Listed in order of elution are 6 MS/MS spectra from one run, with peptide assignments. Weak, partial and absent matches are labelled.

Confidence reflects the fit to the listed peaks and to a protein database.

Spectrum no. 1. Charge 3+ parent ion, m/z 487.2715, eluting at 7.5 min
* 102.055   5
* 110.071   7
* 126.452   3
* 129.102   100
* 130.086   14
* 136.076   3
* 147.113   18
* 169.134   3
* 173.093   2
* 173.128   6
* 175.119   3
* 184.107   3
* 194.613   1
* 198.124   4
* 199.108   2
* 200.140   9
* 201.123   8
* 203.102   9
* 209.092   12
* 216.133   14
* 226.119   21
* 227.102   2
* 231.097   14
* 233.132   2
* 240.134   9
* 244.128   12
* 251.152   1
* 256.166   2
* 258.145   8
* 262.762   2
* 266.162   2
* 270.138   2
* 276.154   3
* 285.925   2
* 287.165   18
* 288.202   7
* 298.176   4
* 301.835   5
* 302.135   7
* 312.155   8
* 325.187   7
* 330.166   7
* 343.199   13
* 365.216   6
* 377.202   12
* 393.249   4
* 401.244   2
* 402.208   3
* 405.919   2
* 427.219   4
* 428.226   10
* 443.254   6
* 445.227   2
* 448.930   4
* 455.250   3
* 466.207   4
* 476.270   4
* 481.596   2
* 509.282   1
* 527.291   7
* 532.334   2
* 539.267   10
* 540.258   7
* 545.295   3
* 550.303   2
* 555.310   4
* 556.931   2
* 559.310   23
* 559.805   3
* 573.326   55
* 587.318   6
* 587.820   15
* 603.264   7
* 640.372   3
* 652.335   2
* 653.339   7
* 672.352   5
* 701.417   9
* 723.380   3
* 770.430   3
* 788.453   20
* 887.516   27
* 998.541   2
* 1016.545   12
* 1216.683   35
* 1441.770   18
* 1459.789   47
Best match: DKVTEVSKPVTEK (confidence 99%)
Error: -0.2 ppm; Protein: Uncharacterized protein (SMACR_03978, A0A8S9A0S3); Taxon: Sordaria macrospora
What each peak is: y1 +K = 147.11, y2 +E = 276.15, y3 +T = 377.20, y4 +V = 476.27, y5 +P = 573.33, y5^2+ = 287.17, y6 +K = 701.42, y7 +S = 788.45, y8 +V = 887.52, y9 +E = 1016.55, y10^2+ +T = 559.31, y11 +V = 1216.68, y12^3+ +K = 448.93, b2 +DK = 244.13, b3 +V = 343.20, b6 +TEV = 672.35, y1-H2O = 129.10, y1-NH3 = 130.09, y2-H2O = 258.15, y5-H2O = 555.31, y7-H2O = 770.43, y9-H2O = 998.54, y10-H2O^2+ = 550.30, b2-H2O = 226.12, b2-NH3 = 227.10, b3-H2O = 325.19, b4-NH3 = 427.22, a2 = 216.13, precursor-NH3^3+ = 481.60, precursor = 1459.79, int VT-CO = 173.13, int VT = 201.12, int TE-CO = 203.10, int TE = 231.10, int PVT = 298.18, int VTE-H2O = 312.16, int VTE = 330.17, imm. E = 102.06

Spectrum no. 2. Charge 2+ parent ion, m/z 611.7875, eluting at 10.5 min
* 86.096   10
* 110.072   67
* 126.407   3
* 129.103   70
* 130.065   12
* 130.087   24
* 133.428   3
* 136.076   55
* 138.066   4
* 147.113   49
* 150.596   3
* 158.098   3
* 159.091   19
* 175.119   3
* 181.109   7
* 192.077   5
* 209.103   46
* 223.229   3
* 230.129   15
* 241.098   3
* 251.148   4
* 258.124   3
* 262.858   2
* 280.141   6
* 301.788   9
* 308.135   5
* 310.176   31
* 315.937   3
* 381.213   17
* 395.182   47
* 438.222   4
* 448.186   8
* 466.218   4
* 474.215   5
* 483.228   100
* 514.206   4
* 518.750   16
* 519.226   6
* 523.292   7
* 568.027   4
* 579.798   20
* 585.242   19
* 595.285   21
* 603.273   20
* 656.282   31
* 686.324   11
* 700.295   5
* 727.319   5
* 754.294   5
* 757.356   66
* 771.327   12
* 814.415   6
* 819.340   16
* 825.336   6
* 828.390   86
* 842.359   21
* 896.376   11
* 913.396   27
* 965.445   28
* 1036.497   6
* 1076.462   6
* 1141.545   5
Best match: WAHAAM(+31.99)AAAYK (confidence 90%)
Error: +0.3 ppm; Protein: Cytochrome P450 (SMACR_07502, A0A8S8ZDS4); Taxon: Sordaria macrospora
What each peak is: y1 +K = 147.11, y2 +Y = 310.18, y3 +A = 381.21, y5 +AA = 523.29, y6 +M(+31.99) = 686.32, y7 +A = 757.36, y8 +A = 828.39, y9 +H = 965.45, y9^2+ = 483.23, y10 +A = 1036.50, y10^2+ = 518.75, b2 +WA = 258.12, b3 +H = 395.18, b4 +A = 466.22, b6 +AM(+31.99) = 700.30, b7 +A = 771.33, b8 +A = 842.36, b9 +A = 913.40, b10 +Y = 1076.46, y1-H2O = 129.10, y1-NH3 = 130.09, a2 = 230.13, a4 = 438.22, precursor-NH3^2+ = 603.27, int AH-CO = 181.11, int AH = 209.10, int AHA = 280.14, imm. H = 110.07, imm. Y = 136.08, imm. W = 159.09

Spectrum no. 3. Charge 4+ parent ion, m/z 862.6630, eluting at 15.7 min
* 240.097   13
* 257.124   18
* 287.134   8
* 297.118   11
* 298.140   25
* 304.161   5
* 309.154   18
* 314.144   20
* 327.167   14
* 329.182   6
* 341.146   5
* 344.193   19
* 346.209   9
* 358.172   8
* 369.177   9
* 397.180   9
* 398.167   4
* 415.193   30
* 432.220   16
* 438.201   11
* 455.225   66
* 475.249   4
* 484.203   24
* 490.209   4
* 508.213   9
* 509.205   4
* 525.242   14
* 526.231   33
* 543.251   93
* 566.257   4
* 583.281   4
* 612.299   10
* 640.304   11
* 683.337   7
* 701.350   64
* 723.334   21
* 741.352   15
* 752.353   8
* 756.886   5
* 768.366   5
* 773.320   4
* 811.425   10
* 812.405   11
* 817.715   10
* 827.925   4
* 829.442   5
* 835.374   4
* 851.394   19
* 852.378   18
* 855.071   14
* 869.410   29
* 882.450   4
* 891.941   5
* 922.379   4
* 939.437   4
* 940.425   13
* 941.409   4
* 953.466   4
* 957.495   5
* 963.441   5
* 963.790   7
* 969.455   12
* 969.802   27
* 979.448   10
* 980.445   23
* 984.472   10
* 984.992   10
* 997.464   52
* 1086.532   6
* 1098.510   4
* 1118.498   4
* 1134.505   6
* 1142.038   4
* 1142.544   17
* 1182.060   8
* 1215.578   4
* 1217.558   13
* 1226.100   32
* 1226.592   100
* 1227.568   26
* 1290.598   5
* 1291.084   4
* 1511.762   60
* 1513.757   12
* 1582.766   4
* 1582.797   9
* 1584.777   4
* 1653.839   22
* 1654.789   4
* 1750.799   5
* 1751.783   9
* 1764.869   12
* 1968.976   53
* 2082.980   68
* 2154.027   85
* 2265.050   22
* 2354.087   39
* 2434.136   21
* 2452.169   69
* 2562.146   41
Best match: TQGQQPTQQPAEAN(+0.98)GEQAAPKAEEQKPEEQKA (confidence 75%); or TQGQQPTQQPAEANGEQ(+0.98)AAPKAEEQKPEEQKA (confidence 20%)
Too few site-determining ions to place the modification firmly.
Protein: Polyadenylate-binding protein (SMACR_03445, A0A8S8ZXM2); Taxon: Sordaria macrospora
What each peak is (best match): y3 +QKA = 346.21, y4 +E = 475.25, y6 +PE = 701.35, y7 +K = 829.44, y8 +Q = 957.50, y9 +E = 1086.53, y10 +E = 1215.58, y13 +PKA = 1511.76, y14 +A = 1582.80, y15 +A = 1653.84, y18^2+ +GEQ = 984.47, y19 +N(+0.98) = 2082.98, y20 +A = 2154.03, y21^2+ +E = 1142.04, y22 +A = 2354.09, y23^3+ +P = 817.72, b3 +TQG = 287.13, b4 +Q = 415.19, b5 +Q = 543.25, b6 +P = 640.30, b7 +T = 741.35, b8 +Q = 869.41, b9 +Q = 997.46, y3-NH3 = 329.18, y6-H2O = 683.34, y7-H2O = 811.43, y7-NH3 = 812.41, y16-NH3 = 1764.87, y16-H2O^2+ = 882.45, y21-H2O = 2265.05, y23-NH3 = 2434.14, y23-NH3^2+ = 1217.56, b4-H2O = 397.18, b4-NH3 = 398.17, b5-H2O = 525.24, b5-NH3 = 526.23, b7-H2O = 723.33, b8-H2O = 851.39, b8-NH3 = 852.38, b9-H2O = 979.45, b9-NH3 = 980.45, int QQ = 257.12, int PAE = 298.14, int QPT-H2O = 309.15, int QGQ = 314.14, int QPT = 327.17, int TQQ = 358.17, int PAEA = 369.18, int QQPT = 455.23, int PEEQ = 484.20, int PEEQK = 612.30

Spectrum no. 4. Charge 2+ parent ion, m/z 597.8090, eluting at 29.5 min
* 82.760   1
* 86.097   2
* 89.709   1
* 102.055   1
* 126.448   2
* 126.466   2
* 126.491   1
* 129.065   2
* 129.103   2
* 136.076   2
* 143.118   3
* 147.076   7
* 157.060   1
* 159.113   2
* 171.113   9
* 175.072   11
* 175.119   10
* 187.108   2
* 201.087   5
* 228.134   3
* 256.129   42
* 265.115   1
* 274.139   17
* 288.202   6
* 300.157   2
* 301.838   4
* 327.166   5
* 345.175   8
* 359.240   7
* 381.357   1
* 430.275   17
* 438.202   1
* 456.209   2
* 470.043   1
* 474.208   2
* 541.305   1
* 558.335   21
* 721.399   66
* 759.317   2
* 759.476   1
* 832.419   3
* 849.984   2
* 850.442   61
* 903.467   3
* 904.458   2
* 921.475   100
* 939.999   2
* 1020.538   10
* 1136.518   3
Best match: SSVAEYQAAIR (confidence 99%)
Error: -0.5 ppm; Protein: tyrosinase (SMACR_01459, A0A8S8ZTB1); Taxon: Sordaria macrospora
What each peak is: y1 +R = 175.12, y2 +I = 288.20, y3 +A = 359.24, y4 +A = 430.28, y5 +Q = 558.34, y6 +Y = 721.40, y7 +E = 850.44, y8 +A = 921.48, y9 +V = 1020.54, b2 +SS = 175.07, b3 +V = 274.14, b4 +A = 345.18, y5-NH3 = 541.31, y8-H2O = 903.47, y8-NH3 = 904.46, b2-H2O = 157.06, b3-H2O = 256.13, b4-H2O = 327.17, b5-H2O = 456.21, a2 = 147.08, int VA-CO = 143.12, int SV-CO = 159.11, int VA = 171.11, int SV = 187.11, int AE = 201.09, int VAE = 300.16, imm. L/I = 86.10, imm. E = 102.06, imm. Y = 136.08

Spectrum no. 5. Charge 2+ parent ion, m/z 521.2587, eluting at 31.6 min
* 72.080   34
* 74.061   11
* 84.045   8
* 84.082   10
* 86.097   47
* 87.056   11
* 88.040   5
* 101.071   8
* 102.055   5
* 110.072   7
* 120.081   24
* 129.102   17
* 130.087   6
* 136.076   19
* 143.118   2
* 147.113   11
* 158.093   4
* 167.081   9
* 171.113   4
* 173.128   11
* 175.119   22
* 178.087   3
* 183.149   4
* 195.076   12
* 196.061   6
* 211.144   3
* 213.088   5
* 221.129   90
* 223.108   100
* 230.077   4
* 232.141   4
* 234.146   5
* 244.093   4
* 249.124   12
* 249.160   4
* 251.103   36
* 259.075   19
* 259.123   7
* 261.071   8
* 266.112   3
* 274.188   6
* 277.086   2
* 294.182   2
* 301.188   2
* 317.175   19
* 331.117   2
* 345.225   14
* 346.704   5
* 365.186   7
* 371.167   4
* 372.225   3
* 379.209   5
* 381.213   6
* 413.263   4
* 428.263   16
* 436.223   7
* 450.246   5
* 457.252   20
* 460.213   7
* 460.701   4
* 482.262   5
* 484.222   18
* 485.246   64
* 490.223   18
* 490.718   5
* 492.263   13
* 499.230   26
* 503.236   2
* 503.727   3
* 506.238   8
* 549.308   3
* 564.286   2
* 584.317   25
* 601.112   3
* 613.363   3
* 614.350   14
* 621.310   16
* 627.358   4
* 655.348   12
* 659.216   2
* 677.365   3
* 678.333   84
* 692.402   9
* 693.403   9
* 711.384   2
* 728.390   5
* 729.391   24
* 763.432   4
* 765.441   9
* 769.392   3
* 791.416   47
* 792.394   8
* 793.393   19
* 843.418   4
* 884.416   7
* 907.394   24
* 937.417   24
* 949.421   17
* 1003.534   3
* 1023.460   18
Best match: SYLGGNAFGR (confidence 99%)
Error: -1.1 ppm; Protein: V-type proton ATPase subunit C (SMACR_08457, A0A8S8ZI23); Taxon: Sordaria macrospora
What each peak is: y1 +R = 175.12, y2 +G = 232.14, y3 +F = 379.21, y4 +A = 450.25, y5 +N = 564.29, y6 +G = 621.31, y7 +G = 678.33, y8 +L = 791.42, b2 +SY = 251.10, y1-NH3 = 158.09, a2 = 223.11, imm. L/I = 86.10, imm. N = 87.06, imm. F = 120.08, imm. Y = 136.08

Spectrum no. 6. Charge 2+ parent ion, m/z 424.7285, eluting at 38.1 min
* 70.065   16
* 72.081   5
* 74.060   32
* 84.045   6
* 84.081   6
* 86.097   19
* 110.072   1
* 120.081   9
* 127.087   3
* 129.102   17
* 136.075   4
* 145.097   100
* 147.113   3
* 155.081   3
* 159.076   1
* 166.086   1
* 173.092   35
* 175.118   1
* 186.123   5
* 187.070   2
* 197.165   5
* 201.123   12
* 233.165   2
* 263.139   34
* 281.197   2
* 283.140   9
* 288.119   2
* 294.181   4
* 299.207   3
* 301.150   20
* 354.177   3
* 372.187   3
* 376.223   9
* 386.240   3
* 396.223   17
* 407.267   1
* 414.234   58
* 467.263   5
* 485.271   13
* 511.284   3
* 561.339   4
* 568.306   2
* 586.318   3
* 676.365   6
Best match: TADGKLPF (confidence 98%)
Error: -1.8 ppm; Protein: Uncharacterized protein (SMACR_07767, A0A8S8ZJ65); Taxon: Sordaria macrospora
What each peak is: y1 +F = 166.09, y2 +P = 263.14, y3 +L = 376.22, y5 +GK = 561.34, y6 +D = 676.37, b2 +TA = 173.09, b3 +D = 288.12, b6 +GKL = 586.32, b2-H2O = 155.08, b6-H2O = 568.31, a1 = 74.06, a2 = 145.10, int AD-CO = 159.08, int GK = 186.12, int AD = 187.07, int GKL = 299.21, int DGK = 301.15, int ADGK = 372.19, int DGKL = 414.23, imm. P = 70.07, imm. K-NH3 = 84.08, imm. L/I = 86.10, imm. F = 120.08

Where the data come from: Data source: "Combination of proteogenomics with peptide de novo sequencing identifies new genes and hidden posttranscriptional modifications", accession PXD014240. The sample was taken from Sordaria macrospora. Sample conditions: strain: R19027 (wild type); genotype: wild type; genome: PRJNA391581; material: mycelium; time: 7 days; medium: BMM liquid medium; method: trypsin digestion, pH 8. Digestion enzyme: trypsin.